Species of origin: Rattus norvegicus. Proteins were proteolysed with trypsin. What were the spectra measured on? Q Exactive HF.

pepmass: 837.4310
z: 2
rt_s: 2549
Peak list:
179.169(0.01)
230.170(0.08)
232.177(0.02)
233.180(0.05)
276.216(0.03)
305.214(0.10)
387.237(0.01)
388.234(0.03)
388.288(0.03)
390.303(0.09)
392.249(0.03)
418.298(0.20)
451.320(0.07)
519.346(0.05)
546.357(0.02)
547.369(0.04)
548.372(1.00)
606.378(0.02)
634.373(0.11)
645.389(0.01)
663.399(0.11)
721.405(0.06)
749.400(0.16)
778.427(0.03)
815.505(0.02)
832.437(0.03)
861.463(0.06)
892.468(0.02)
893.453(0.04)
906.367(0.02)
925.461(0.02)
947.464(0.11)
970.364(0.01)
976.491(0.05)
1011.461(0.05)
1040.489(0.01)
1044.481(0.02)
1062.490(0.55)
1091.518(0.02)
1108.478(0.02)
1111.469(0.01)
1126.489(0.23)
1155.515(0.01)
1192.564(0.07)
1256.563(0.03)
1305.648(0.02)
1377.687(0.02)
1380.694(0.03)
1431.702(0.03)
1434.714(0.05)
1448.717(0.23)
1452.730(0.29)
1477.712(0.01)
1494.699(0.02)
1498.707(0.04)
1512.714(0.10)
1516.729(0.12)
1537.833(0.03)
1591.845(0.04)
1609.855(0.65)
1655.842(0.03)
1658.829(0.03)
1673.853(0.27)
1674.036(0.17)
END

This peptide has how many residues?
It has 9 residues.

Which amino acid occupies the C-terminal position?
Lysine (K)

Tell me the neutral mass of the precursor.
1672.847 Da = 2 × (m/z − 1.00728).

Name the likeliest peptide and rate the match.
(tmtpro)-ITDDM(ox)DDPK(tmtpro)
Probability correct: 99%
Runners-up: none in contention

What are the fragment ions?
- 305.214: intact tag
- 390.303: a1
- 418.298: b1
- 451.320: y1
- 519.346: b2
- 548.372: y2
- 606.378: a3
- 634.373: b3
- 645.389: y3-H2O
- 663.399: y3
- 721.405: a4
- 749.400: b4
- 778.427: y4
- 832.437: b5-CH4SO
- 861.463: y5-CH4SO
- 925.461: y5
- 947.464: b6-CH4SO
- 976.491: y6-CH4SO
- 1011.461: b6
- 1040.489: y6
- 1062.490: b7-CH4SO
- 1091.518: y7-CH4SO
- 1108.478: b7-H2O
- 1126.489: b7
- 1155.515: y7
- 1192.564: y8-CH4SO
- 1256.563: y8
- 1673.853: parent

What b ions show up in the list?
b1, b2, b3, b4, b6 and b7.

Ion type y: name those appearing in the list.
y1, y2, y3, y4, y5, y6, y7 and y8.